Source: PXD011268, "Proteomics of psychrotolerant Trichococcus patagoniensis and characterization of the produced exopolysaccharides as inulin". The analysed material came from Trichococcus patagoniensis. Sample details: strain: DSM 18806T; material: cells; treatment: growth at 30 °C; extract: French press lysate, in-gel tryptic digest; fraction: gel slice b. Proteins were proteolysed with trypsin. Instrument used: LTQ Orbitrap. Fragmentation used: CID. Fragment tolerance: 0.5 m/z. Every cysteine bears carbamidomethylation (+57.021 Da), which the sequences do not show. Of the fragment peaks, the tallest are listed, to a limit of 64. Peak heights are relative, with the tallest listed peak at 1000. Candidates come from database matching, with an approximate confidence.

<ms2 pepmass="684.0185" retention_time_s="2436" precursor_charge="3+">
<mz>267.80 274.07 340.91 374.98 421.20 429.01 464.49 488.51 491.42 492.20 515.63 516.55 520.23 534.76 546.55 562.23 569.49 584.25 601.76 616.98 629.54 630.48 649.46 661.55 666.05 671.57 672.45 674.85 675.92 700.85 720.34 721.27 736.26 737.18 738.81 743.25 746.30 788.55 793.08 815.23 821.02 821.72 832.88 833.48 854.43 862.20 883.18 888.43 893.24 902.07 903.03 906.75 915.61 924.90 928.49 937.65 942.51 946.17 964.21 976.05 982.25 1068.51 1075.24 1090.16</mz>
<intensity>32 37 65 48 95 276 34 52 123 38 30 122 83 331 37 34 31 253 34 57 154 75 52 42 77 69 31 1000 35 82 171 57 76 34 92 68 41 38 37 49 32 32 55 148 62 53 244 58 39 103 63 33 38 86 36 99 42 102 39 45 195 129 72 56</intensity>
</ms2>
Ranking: {"MDPETPLVVPEVNPEDLR": "90%"}
Modifications: none
Elemental formula: C89H144N22O31S
Calculated mass: 2049.0089 Da
Precursor mass error: +12.1 ppm
Explained intensity: 26%
Protein match: Aspartate-semialdehyde dehydrogenase (asd, A0A2T5IRF1)
Taxon: Trichococcus patagoniensis
Neutral mass: 2049.034 Da
Order not shown by the fragments: M1-T5, P6-V8, P10-V12, P14-R18
Assignments: 534.76: y(9)(2+), 584.25: y(10)(2+), 629.54: y(5), 630.48: y(5)+i, 738.81: y(13)(2+), 743.25: y(6), 883.18: b(8), 982.25: b(9), 1068.51: y(9)